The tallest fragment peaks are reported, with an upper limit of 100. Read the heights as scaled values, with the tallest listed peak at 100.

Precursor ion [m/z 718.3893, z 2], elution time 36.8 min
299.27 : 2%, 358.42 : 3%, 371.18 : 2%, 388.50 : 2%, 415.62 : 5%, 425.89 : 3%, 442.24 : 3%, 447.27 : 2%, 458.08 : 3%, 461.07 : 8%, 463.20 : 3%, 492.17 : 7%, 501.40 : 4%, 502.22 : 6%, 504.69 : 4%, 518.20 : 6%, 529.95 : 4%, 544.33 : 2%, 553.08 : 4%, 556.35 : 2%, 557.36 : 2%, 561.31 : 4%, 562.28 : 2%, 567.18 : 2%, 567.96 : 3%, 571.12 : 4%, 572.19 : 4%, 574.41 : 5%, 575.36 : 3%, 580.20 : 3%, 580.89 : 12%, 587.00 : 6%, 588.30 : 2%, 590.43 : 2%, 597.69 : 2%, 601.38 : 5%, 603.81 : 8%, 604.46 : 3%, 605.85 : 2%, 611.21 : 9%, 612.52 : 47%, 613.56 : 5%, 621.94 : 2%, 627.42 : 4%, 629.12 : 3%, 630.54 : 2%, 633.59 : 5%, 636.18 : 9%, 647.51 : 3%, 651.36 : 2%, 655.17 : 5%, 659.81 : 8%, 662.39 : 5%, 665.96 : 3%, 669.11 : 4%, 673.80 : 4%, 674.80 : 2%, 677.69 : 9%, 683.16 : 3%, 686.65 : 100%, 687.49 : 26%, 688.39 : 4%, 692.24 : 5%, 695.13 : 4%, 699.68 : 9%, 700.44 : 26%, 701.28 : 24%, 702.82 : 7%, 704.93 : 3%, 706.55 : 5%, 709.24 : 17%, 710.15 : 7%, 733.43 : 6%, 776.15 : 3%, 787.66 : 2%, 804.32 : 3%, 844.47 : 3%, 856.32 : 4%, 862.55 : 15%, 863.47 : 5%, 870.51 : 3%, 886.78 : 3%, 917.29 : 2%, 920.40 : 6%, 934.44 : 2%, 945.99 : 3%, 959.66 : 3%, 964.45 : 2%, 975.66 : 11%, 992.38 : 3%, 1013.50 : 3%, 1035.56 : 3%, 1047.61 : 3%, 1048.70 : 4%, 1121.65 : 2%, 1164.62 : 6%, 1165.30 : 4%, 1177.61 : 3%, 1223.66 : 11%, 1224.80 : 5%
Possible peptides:
1. IVTM[Oxidation]IEESEKLK	secure
Theoretical neutral mass: 1434.7640 Da
Precursor error: +0.0 ppm
Cleavages seen: 5 of 11
Precursor neutral mass: 1434.764 Da
Order taken from the database: I1-V2, T3-M4, S8-K12
Interpreted peaks:
556.35 → b5-H2O
574.41 → b5
604.46 → y5
612.52 → y10++
709.24 → prec-H2O++
733.43 → y6
844.47 → y7-H2O
862.55 → y7
863.47 → y7 isotope
975.66 → y8
1223.66 → y10
1224.80 → y10 isotope

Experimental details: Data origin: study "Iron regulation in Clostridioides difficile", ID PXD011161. The sample derives from Clostridioides difficile 050-P50-2011. Sample details: material: cells (cytoplasmic proteome); genotype: wild type; treatment: low iron; dose: 0.2 µM iron; time: exponential growth phase; medium: Clostridium difficile minimal medium (CDMM). The digesting enzyme was trypsin. The peptide ions were fragmented by CID; the mass spectrometer was LTQ Orbitrap Elite. Fragment masses are of low resolution, good to about 0.5 m/z.